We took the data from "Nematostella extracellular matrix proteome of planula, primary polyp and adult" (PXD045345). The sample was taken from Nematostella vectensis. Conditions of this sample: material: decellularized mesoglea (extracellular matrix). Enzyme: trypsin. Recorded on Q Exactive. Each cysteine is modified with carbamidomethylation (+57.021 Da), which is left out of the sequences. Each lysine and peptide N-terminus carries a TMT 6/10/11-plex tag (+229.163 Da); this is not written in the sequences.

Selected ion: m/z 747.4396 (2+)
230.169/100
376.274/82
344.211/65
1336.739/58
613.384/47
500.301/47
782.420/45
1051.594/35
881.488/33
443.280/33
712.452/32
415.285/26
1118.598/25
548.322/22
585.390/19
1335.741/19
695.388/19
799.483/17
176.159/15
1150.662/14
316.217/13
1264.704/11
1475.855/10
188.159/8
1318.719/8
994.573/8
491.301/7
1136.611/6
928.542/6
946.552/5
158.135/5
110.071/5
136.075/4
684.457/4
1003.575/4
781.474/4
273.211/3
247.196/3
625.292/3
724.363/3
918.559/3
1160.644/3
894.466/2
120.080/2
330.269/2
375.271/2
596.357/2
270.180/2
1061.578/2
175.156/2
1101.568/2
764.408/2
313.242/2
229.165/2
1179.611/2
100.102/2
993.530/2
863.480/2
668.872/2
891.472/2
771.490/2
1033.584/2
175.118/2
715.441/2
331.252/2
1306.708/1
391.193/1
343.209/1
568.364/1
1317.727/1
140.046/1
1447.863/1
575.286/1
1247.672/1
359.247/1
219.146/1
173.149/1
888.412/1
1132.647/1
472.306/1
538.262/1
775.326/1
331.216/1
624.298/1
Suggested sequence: NVGIVSFGDK
Conf.: 0.99
Alternatives: none
Chemical formula: C62[13C]8H114N14[15N]2O19
Calculated monoisotopic mass: 1492.8655 Da
Precursor mass error: -0.6 ppm
Matched intensity: 78%
Backbone bonds with an ion: 9 of 9
Source protein: ATP synthase subunit gamma (NEMVEDRAFT_v1g239595, A7RNI6)
Location: 123-132
What each peak is:
F immonium 120.080
whole tag 230.169
internal VGI 270.180
a(1) 316.217
b(1) 344.211
y(1)-NH3 359.247
y(1) 376.274
internal VSFG 391.193
a(2) 415.285
b(2) 443.280
a(3) 472.306
y(2) 491.301
b(3) 500.301
y(3) 548.322
a(4) 585.390
b(4)-NH3 596.357
b(4) 613.384
a(5) 684.457
y(4) 695.388
b(5) 712.452
y(5)-H2O 764.408
a(6) 771.490
b(6)-H2O 781.474
y(5) 782.420
b(6) 799.483
y(6)-H2O 863.480
y(6) 881.488
a(7) 918.559
b(7)-H2O 928.542
b(7) 946.552
y(7) 994.573
b(8) 1003.575
y(8)-H2O 1033.584
y(8) 1051.594
b(9)-NH3 1101.568
b(9) 1118.598
y(9)-H2O 1132.647
y(9) 1150.662